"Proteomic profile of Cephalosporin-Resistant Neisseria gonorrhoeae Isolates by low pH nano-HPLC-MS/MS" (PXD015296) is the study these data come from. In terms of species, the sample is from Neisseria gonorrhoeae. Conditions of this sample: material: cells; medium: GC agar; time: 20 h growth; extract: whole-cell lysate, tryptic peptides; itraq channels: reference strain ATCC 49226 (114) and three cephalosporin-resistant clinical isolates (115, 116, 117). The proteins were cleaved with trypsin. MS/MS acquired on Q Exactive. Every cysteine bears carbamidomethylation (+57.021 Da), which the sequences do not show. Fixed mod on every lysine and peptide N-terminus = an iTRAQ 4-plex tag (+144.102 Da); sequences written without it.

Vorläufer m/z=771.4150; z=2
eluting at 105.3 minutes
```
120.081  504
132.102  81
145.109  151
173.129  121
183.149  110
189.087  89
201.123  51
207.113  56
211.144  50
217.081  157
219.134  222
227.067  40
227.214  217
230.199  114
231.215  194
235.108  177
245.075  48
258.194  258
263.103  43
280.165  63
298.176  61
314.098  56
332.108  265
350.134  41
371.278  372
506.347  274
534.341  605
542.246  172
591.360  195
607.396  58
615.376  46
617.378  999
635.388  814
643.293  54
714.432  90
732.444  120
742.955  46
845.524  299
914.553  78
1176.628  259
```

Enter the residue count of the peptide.
It contains 12 residues.

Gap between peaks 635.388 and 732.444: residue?
The step is 97.056; proline (P) has residue mass 97.053 and matches it.

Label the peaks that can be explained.
132.102 = y1 +I, 219.134 = y2 +S, 258.194 = b1 +I, 371.278 = b2 +L, 534.341 = b3 +Y, 635.388 = b4 +T, 732.444 = b5 +P, 845.524 = b6 +I, 1176.628 = b9 +SED, 201.123 = y2-H2O, 617.378 = b4-H2O, 714.432 = b5-H2O, 914.553 = b7-H2O, 230.199 = a1, 506.347 = a3, 607.396 = a4, 183.149 = int PI-CO, 189.087 = int SE-CO, 207.113 = int FS-CO, 211.144 = int PI, 217.081 = int SE, 227.067 = int ED-H2O, 235.108 = int FS, 245.075 = int ED, 263.103 = int DF, 280.165 = int PIS-H2O, 298.176 = int PIS, 314.098 = int SED-H2O, 332.108 = int SED, 350.134 = int DFS, 542.246 = int PISED, 120.081 = immonium F, 145.109 = whole tag

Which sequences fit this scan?
1. ILYTPISEDFSI | 0.99

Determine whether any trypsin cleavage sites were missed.
There are none.

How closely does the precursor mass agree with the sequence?
We calculate m/z 771.4146, so the error is +0.5 ppm.

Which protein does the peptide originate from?
CysB family HTH-type transcriptional regulator (cysB, A0A1D3IKM3), residues 305 to 316; it is shared, with other genes numbering 1.

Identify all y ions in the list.
y1 and y2.